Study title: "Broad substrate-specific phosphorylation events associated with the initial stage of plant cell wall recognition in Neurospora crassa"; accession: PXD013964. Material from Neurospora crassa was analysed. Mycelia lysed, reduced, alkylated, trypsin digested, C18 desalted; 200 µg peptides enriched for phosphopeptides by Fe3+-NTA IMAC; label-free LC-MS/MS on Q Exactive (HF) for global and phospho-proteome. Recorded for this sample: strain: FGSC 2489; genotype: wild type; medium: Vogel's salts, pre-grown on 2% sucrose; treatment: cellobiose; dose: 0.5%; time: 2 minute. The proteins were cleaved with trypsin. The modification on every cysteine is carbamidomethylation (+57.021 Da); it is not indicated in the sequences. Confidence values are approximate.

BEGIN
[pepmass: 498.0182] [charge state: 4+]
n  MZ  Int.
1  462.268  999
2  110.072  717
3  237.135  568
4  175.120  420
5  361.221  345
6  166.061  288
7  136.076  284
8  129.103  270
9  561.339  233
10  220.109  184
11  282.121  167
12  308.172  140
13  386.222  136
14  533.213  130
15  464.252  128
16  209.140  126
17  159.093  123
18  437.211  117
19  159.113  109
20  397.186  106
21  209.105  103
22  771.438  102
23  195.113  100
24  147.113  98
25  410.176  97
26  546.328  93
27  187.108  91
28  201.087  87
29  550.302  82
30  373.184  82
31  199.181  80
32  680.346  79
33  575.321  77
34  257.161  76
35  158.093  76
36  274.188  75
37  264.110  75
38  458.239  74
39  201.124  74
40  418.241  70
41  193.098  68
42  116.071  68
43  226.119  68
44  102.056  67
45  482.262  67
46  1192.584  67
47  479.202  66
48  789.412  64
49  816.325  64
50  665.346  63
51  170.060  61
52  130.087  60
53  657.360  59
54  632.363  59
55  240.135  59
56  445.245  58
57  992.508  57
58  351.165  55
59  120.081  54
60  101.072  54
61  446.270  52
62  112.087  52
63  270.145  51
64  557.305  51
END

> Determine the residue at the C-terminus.
R (arginine).

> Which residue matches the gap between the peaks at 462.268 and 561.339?
The gap comes to 99.071. The residue that fits is valine (V), residue mass 99.068.

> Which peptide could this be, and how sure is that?
VHAEIAQHKVDEAVTSVR
Reliability: high, 99%
Other possibilities: none found

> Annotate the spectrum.
175.12  y1
274.19  y2
361.22  y3
462.27  y4
561.34  y5
632.36  y6
237.14  b2
308.17  b3
437.21  b4
550.30  b5
557.31  b10²⁺
158.09  y1-NH3
257.16  y2-NH3
445.25  y4-NH3
209.14  a2
159.11  int(SV-CO)
187.11  int(SV)
201.09  int(AE)
201.12  int(VT)
209.11  int(HA)
101.07  immonium Q
102.06  immonium E
110.07  immonium H
112.09  immonium R-NH3

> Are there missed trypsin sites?
1, C-terminal to K9.

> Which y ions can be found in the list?
y1, y2, y3, y4, y5 and y6.

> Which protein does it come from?
MICOS complex subunit (NCU02064, Q7SEZ9), residues 252 to 269.

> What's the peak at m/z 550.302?
Ion: b5. m/z: 550.302. Corresponds to the first 5 residues (VHAEI), charge 1+.